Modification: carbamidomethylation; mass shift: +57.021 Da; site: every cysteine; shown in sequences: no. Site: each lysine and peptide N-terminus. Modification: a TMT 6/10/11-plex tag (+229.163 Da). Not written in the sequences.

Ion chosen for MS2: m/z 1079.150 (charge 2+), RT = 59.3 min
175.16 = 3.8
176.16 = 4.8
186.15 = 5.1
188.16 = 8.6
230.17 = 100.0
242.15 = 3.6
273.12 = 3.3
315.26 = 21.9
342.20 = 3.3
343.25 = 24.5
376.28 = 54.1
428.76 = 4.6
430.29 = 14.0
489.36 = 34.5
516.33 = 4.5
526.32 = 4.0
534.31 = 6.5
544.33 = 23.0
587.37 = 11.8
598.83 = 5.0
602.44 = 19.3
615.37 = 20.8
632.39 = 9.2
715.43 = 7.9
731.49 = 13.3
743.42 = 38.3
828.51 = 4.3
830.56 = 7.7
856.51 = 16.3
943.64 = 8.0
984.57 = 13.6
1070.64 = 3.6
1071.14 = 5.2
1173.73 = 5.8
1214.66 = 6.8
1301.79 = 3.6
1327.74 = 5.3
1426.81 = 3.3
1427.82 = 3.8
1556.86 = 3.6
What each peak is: 376.28 -> y1; 489.36 -> y2; 602.44 -> y3; 731.49 -> y4; 830.56 -> y5; 943.64 -> y6; 1173.73 -> y8; 587.37 -> y8^2; 1301.79 -> y9; 343.25 -> b1; 430.29 -> b2; 544.33 -> b3; 615.37 -> b4; 743.42 -> b5; 856.51 -> b6; 984.57 -> b7; 1214.66 -> b9; 1327.74 -> b10; 1426.81 -> b11; 526.32 -> b3-H2O; 315.26 -> a1; 516.33 -> a3; 715.43 -> a5; 828.51 -> a6; 1070.64 -> prec-NH3^2; 242.15 -> int QL; 273.12 -> int SNA; 342.20 -> int ELV; 230.17 -> whole tag; 1071.14 -> prec-NH3^2 13C; 1427.82 -> b11 13C
Likeliest peptide: ISNAQLQTELVEILK (prob. 0.99)
Explained intensity: 91%
Protein match: Cullin-5 (Cul5, Q9D5V5)
Position in protein: 729-743
Taxon: Mus musculus
Measured neutral mass: 2156.285 Da
Residues whose order the peaks leave open: T8-E9

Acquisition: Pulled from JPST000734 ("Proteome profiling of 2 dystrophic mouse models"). The biological material was derived from Mus musculus. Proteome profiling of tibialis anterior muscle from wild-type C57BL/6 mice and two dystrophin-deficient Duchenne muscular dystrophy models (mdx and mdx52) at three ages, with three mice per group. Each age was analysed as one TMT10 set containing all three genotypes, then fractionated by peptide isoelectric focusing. The sample: strain: C57BL/6 background; material: tibialis anterior muscle; health: mixed: healthy and Duchenne muscular dystrophy models; multiplexed genotypes: wild type, mdx, mdx52 (3 mice each); fraction: IEF fraction 56. The digesting enzyme was trypsin. Recorded with HCD fragmentation (instrument: Q Exactive).